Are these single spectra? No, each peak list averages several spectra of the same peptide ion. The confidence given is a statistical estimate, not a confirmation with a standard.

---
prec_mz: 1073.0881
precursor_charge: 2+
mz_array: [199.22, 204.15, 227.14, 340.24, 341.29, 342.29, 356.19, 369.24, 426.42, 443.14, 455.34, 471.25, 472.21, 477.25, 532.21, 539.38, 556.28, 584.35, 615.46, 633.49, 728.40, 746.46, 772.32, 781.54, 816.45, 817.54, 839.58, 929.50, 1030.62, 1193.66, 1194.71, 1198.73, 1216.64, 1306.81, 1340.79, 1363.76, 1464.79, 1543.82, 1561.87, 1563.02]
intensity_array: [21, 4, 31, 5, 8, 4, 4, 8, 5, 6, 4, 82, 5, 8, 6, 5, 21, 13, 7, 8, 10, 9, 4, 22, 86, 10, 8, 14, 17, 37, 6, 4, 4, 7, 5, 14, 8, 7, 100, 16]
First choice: LIEDIPTGIYTIPEISSVGK
Conf.: confident
Elemental formula: C98H161N21O32
Cleavages seen: 13 of 19
Taxon: Escherichia coli
Order not fixed by the main ion series: P13-I15, S16-V18, G19-K20
Peaks accounted for: y(15) = 1561.87; y(8) = 816.45; b(4) = 471.25; y(11) = 1193.66; b(2) = 227.14; y(15) 2+ = 781.54; a(5) = 556.28; a(2) = 199.22; y(10) = 1030.62; y(15) M+1 = 1563.02; y(9) = 929.50; y(13) = 1363.76; b(5) = 584.35; y(8) M+1 = 817.54; y(5) = 477.25; y(14) = 1464.79; b(8) = 839.58; y(12) = 1306.81; y(15)-H2O = 1543.82; a(4) = 443.14; y(11) M+1 = 1194.71; b(4) M+1 = 472.21; y(2) = 204.15; b(11) = 1216.64; b(3) = 356.19; b(11)-H2O = 1198.73

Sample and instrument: Source species: Escherichia coli. Fragmentation = HCD. Fragments were measured at unit resolution, so match them within 0.5 m/z.